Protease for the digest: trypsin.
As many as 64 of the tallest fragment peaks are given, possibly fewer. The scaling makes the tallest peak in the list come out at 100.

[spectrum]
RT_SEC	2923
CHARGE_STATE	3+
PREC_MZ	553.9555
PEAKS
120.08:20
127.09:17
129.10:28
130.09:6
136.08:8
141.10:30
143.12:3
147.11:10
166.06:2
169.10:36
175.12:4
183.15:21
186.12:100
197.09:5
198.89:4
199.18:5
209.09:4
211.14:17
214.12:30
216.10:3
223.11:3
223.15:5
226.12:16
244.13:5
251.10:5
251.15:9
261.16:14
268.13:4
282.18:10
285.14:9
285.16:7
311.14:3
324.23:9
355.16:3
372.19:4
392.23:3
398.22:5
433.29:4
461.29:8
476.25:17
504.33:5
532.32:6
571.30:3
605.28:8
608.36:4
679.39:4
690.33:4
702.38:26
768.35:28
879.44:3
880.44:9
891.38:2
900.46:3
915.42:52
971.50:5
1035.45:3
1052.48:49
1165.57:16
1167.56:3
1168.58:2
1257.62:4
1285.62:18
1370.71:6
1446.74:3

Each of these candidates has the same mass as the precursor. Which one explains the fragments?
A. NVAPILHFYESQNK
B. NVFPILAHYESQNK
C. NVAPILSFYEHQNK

NVAPILHFYESQNK, labeled A.

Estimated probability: 99%
Annotated peaks: 120.08 = imm(F), 129.10 = y1-H2O+, 130.09 = y1-NH3+, 136.08 = imm(Y), 141.10 = AP-CO internal, 147.11 = y1+, 169.10 = AP internal, 183.15 = PI-CO internal, 186.12 = a2+, 197.09 = b2-NH3+, 211.14 = PI internal, 214.12 = b2+, 216.10 = SQ internal, 223.15 = LH-CO internal, 244.13 = y2-NH3+, 251.15 = LH internal, 261.16 = y2+, 268.13 = b3-NH3+, 282.18 = API internal, 285.14 = HF internal, 285.16 = b3+, 311.14 = FY internal, 324.23 = PIL internal, 372.19 = y3-NH3+, 398.22 = LHF internal, 461.29 = PILH internal, 476.25 = y4+, 605.28 = y5+, 608.36 = PILHF internal, 768.35 = y6+, 915.42 = y7+, 1035.45 = y8-NH3+, 1052.48 = y8+, 1165.57 = y9+, 1446.74 = y12+